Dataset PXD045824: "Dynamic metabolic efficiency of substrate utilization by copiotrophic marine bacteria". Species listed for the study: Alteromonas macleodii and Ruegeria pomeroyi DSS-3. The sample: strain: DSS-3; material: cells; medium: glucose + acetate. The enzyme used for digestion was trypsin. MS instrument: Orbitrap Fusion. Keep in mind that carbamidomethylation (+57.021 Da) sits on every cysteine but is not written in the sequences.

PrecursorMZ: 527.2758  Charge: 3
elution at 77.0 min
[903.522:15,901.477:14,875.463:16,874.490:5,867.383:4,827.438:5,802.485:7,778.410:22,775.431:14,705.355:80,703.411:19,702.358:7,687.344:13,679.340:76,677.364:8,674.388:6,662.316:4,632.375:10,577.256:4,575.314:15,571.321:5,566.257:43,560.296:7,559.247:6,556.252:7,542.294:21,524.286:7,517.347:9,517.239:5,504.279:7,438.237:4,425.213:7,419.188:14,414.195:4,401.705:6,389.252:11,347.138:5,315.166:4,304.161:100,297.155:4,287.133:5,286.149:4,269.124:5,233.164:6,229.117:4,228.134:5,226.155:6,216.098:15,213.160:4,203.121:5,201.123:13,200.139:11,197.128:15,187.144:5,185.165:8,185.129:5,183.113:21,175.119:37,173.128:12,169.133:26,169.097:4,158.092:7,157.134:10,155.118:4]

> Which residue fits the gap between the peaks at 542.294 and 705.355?
The observed gap, 163.061, agrees with the residue mass of tyrosine (Y), 163.063.

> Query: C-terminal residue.
Residue: arginine (R).

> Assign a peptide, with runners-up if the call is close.
KPATGSYPVLFDER (very high, 99%)

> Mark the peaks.
158.09 y1-17
169.10 internal PA
169.13 internal PV-28
175.12 y1
185.17 internal VL-28
197.13 internal PV
213.16 internal VL
226.16 b2
228.13 b5^2
286.15 y2-18
287.13 y2-17
304.16 y2
401.71 b8^2
414.20 internal PATGS
419.19 y3
438.24 y7^2
524.29 b6-18
542.29 b6
566.26 y4
662.32 y5-17
677.36 a7
679.34 y5
687.34 b7-18
705.36 b7
778.41 y6
875.46 y7
901.48 b9
Further peaks fit a co-eluting peptide: KQVSQMVTVADLTR/3 at m/z 525.96, with y3 389.25, y4 504.28, b5 571.32, y5 575.31, y6 674.39, b6 702.36, y7 775.43